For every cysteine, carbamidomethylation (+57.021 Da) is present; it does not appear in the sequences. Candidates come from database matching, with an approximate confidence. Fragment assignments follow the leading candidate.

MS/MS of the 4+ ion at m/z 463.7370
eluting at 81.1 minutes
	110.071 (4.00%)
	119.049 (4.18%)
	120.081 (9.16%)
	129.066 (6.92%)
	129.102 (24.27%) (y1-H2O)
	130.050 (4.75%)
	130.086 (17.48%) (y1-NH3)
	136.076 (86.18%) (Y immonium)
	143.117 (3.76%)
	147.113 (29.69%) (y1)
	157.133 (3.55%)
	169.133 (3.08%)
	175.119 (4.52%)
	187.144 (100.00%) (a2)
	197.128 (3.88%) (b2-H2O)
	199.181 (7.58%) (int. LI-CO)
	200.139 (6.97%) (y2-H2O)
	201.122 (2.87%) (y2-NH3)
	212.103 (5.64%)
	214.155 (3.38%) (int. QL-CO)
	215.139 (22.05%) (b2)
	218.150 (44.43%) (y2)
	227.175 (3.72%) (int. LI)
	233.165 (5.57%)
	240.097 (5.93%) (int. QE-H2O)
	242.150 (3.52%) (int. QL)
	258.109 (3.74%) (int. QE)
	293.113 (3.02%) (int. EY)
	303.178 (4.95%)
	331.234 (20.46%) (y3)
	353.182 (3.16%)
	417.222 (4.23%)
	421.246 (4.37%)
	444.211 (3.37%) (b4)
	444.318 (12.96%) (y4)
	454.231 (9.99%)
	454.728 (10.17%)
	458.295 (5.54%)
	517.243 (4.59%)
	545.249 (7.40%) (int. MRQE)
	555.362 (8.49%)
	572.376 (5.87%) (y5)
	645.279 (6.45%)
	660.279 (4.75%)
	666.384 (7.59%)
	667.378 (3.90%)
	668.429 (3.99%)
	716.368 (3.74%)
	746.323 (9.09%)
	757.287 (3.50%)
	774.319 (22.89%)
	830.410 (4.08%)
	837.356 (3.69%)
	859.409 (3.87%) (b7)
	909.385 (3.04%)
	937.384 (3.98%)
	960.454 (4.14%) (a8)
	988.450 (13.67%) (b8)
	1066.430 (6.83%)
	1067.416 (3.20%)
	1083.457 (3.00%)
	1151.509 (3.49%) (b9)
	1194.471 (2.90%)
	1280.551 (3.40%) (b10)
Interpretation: TLNDMRQEYEQLIAK
Certainty: 0.99
Mods: none
Precursor mass error: -0.4 ppm
Cleavages seen: 10 of 14
Protein match: Keratin, type I cytoskeletal 9 (KRT9, P35527)
Location: 322-336
Precursor neutral mass: 1850.919 Da

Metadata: Species of origin: Homo sapiens. The digest was prepared with trypsin. Frag. method: HCD.